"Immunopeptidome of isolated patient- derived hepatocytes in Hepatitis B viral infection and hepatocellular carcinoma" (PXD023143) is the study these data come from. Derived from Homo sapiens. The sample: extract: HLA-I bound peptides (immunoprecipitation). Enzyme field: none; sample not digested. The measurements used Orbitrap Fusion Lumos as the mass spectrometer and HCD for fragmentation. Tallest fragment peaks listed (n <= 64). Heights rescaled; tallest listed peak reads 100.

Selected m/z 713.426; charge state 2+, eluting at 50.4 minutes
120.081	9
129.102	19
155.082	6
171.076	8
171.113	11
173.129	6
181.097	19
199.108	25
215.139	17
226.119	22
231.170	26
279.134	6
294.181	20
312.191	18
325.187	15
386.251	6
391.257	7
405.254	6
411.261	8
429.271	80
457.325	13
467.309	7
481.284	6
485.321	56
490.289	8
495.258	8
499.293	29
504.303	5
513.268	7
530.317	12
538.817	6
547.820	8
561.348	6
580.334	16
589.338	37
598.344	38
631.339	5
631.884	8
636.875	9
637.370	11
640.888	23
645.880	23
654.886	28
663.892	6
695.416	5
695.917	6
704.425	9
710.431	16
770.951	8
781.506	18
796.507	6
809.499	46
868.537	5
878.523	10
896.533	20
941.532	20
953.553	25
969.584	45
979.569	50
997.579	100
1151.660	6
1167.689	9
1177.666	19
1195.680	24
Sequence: TRKVPQVSTPTLV, probability 99%
Formula: C63H112N18O19
Calculated mass: 1424.8351 Da
Matched intensity: 82%
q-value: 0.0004
Protein match: Albumin (ALB, P02769)
Residues: 435-447
Organism: Bos taurus
Order not shown by the fragments: T1-K3, P5-Q6
Peak labels: 171.113 (internal TP-28); 181.097 (internal TP-18); 199.108 (internal TP); 215.139 (internal TL); 226.119 (internal PQ); 231.170 (y2); 294.181 (internal PTL-18); 312.191 (internal PTL); 325.187 (internal VPQ); 386.251 (b3); 405.254 (b7^2); 411.261 (y4-18); 429.271 (y4); 457.325 (a4); 467.309 (b4-18); 485.321 (b4); 490.289 (b9-18^2); 499.293 (b9^2); 513.268 (internal PQVST); 530.317 (y5); 538.817 (b10-18^2); 547.820 (b10^2); 589.338 (b11-18^2); 598.344 (b11^2); 645.880 (b12-18^2); 654.886 (b12^2); 704.425 (precursor-18^2); 710.431 (b6); 781.506 (a7); 809.499 (b7); 868.537 (a8); 878.523 (b8-18); 896.533 (b8); 941.532 (y9); 969.584 (a9); 979.569 (b9-18); 997.579 (b9); 1151.660 (y11-17); 1167.689 (a11); 1177.666 (b11-18); 1195.680 (b11)